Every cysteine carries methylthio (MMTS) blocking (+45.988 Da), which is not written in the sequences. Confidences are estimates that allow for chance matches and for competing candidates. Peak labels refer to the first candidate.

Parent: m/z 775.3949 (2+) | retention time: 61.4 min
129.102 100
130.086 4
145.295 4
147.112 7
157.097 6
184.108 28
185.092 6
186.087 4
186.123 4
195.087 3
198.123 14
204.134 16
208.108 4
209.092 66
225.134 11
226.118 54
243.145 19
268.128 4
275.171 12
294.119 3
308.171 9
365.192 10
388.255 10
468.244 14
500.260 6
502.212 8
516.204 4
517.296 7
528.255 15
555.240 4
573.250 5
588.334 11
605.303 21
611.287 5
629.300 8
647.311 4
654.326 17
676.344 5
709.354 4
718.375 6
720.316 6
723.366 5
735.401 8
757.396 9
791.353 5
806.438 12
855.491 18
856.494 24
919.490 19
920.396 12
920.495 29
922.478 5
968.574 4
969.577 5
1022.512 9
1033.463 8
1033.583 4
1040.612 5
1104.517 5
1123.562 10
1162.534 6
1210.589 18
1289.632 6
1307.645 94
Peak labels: 129.102 [y1-H2O], 130.086 [y1-NH3], 147.112 [y1], 157.097 [int PS-CO], 185.092 [int PS], 186.123 [y2-H2O], 204.134 [y2], 225.134 [b2-H2O], 226.118 [b2-NH3], 243.145 [b2], 275.171 [y3], 388.255 [y4], 502.212 [int PSTTD], 517.296 [y5], 573.250 [int PSTTDA], 588.334 [y6], 654.326 [y13++], 718.375 [y14++], 735.401 [y7], 806.438 [y8], 1022.512 [y10], 1123.562 [y11], 1162.534 [b11], 1210.589 [y12], 1289.632 [y13-H2O], 1307.645 [y13]
Proposed peptides:
1. NKPSTTDAFAELAGK - high
Modifications: none | Chemical formula: C67H108N18O24 | Intensity explained: 54% | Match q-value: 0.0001 | Neutral mass: 1548.775 Da

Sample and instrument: Sample species: Marchantia polymorpha. Digestion protease: trypsin. Instrument and fragmentation method: Orbitrap Exploris 480, HCD.